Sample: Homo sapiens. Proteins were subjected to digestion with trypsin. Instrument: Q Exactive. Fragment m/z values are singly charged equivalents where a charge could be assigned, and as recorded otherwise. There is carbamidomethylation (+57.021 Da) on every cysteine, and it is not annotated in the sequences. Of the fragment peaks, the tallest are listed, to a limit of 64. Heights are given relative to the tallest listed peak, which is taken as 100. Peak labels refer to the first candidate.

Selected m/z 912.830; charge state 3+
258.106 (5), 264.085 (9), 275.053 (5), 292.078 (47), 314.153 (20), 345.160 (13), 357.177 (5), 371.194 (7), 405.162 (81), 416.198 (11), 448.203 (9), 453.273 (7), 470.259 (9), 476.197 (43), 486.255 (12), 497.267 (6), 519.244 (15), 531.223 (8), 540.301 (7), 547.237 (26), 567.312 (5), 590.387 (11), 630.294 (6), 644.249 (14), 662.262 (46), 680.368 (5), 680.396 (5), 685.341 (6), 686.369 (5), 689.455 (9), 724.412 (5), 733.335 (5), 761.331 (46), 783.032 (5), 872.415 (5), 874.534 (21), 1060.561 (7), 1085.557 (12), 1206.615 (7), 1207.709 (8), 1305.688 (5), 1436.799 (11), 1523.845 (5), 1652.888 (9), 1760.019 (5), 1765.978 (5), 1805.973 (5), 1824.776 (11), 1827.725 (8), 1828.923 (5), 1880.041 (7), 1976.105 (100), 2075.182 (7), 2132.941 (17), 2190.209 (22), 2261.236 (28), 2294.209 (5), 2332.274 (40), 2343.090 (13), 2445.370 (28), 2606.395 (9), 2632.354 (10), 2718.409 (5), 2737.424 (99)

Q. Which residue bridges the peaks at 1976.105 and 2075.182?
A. gap=99.077; residue=valine (V); residue mass=99.068

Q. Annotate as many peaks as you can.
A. 258.106 internal AAD, 264.085 a2, 292.078 b2, 345.160 internal CLA, 357.177 internal AADV, 371.194 internal LAAD, 405.162 b3, 416.198 internal CLAA, 448.203 a4, 453.273 internal PLIE, 476.197 b4, 519.244 a5, 540.301 internal PLIES, 547.237 b5, 590.387 y5, 644.249 b6-H2O, 662.262 b6, 689.455 y6, 733.335 a7, 761.331 b7, 874.534 y8, 1207.709 y11, 1436.799 y14, 1523.845 y15, 1652.888 y16, 1765.978 y17, 1976.105 y19, 2075.182 y20, 2190.209 y21, 2261.236 y22, 2332.274 y23, 2445.370 y24

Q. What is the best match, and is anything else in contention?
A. MCLAADVPLIESGTAGYLGQVTTIKK
P(correct): 90%
Other possibilities: -

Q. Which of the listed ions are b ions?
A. b2, b3, b4, b5, b6 and b7.